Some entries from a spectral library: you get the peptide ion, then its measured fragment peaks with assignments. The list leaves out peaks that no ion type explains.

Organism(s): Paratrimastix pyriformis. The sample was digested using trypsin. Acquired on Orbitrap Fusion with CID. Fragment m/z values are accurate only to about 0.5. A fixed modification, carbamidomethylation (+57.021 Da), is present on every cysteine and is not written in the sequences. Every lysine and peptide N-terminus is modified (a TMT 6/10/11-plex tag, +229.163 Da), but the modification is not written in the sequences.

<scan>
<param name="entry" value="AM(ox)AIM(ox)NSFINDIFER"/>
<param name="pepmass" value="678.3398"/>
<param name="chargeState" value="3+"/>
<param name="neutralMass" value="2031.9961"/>
<mzs>490.80 793.54 906.60 555.26 614.36 620.84 451.12 632.32 564.27 735.50 1053.57 779.45 527.45 612.05 627.78 1127.63 633.41 546.32</mzs>
<intensities>1.000 0.874 0.785 0.697 0.490 0.487 0.406 0.401 0.380 0.360 0.339 0.319 0.255 0.175 0.169 0.161 0.136 0.119</intensities>
<annotation>"b7++" "y6 or y13++" "y7" "b8-H2O++" "b4-H2O" "b9++" "y3" "b4" "y4 or b8++" "b11++" "y8" "b5" "y8++" "b9-H2O++" "y10++" "b8" "b4 13C" "y4-H2O"</annotation>
</scan>
Certainty: 99%

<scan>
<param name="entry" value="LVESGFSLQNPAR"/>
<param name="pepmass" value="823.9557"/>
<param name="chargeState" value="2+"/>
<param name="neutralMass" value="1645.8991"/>
<mzs>1304.80 1205.67 1076.60 343.25 571.29 442.41 815.30 989.60 1190.84 658.40 315.37 785.52 862.45 715.57 949.59 1077.70 1062.68 932.43 1472.93 440.27 326.24 1044.59 543.35 1206.73 931.49 457.27 585.26 414.37 1187.66 568.30 572.23 697.46</mzs>
<intensities>1.000 0.569 0.561 0.395 0.367 0.261 0.257 0.250 0.239 0.161 0.161 0.160 0.144 0.140 0.138 0.137 0.121 0.101 0.099 0.090 0.085 0.074 0.074 0.073 0.065 0.061 0.060 0.059 0.055 0.036 0.035 0.027</intensities>
<annotation>"y12 or b10" "y11" "y10" "y3" "b3" "b2" "precursor-H2O++" "y9" "b9" "b4" "a1" "y7" "b6" "b5" "b7" "y10 13C" "b8" "y8" "b12" "y4-NH3" "y3-NH3" "b8-H2O" "a3" "y11 13C" "b7-H2O" "y4" "y5" "a2" "y11-H2O" "y5-NH3" "b3 13C" "b5-H2O"</annotation>
</scan>
Certainty: 99%

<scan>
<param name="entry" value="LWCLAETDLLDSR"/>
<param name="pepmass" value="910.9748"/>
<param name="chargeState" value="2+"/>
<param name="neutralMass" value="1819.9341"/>
<mzs>1559.86 1218.78 603.34 1478.78 262.20 1002.57 902.13 1019.62 802.43 873.45 1292.68 1560.77 819.37 689.31 343.25 1132.61 1331.72 529.28 1444.89 948.48 1103.65 315.38 1479.68 501.36 718.43 774.47 661.36 1200.72 1293.73 1646.90 377.31 801.43 490.25</mzs>
<intensities>1.000 0.977 0.706 0.352 0.280 0.254 0.238 0.227 0.221 0.216 0.215 0.188 0.175 0.171 0.145 0.141 0.139 0.137 0.133 0.115 0.091 0.072 0.070 0.056 0.052 0.048 0.041 0.041 0.038 0.036 0.034 0.028 0.024</intensities>
<annotation>"b11" "b8" "y5" "y12" "y2" "b6" "precursor-H2O++" "y9" "b4 or y7-NH3" "b5" "y11" "b11 13C" "y7" "b3" "b1" "y10" "b9" "b2" "b10" "y8" "b7" "a1" "y12 13C" "a2" "y6" "a4" "a3" "b8-H2O" "y11 13C" "b12" "y3" "y7-H2O" "y4"</annotation>
</scan>
Certainty: 99%

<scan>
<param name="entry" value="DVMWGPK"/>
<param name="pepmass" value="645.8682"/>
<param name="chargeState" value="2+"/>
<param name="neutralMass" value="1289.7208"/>
<mzs>530.31 575.28 716.39 847.59 444.34 345.25 761.32 473.34 818.47 946.58 636.93 733.37 376.27 416.37 717.43 547.37 531.32 512.35 576.28 762.43 474.31 699.38 377.16 915.40</mzs>
<intensities>1.000 0.933 0.871 0.678 0.624 0.617 0.584 0.568 0.501 0.438 0.370 0.224 0.217 0.176 0.102 0.086 0.073 0.054 0.047 0.041 0.033 0.030 0.022 0.022</intensities>
<annotation>"y3" "b3" "y4" "y5" "b2" "b1" "b4" "y2" "b5" "y6" "precursor-H2O++" "a4" "y1" "a2" "y4 13C" "a3" "y3 13C" "y3-H2O" "b3 13C" "b4 13C" "y2 13C" "y4-NH3" "y1 13C" "b6"</annotation>
</scan>
Certainty: 99%

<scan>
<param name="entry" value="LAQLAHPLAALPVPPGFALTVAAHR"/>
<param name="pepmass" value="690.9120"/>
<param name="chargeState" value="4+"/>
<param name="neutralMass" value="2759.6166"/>
<mzs>619.10 665.22 762.88 608.59 749.29 535.38 668.40 654.34 949.74 1139.80 767.39 432.34 454.30 553.29 726.42</mzs>
<intensities>1.000 0.531 0.357 0.155 0.083 0.064 0.052 0.048 0.043 0.033 0.029 0.027 0.027 0.027 0.024</intensities>
<annotation>"y12++" "b11++" "b13++" "b10++" "y7-H2O" "y5-H2O" "y13++" "y6" "y19++" "y11" "y7" "b6++" "y4" "y5" "b5"</annotation>
</scan>
Certainty: 99%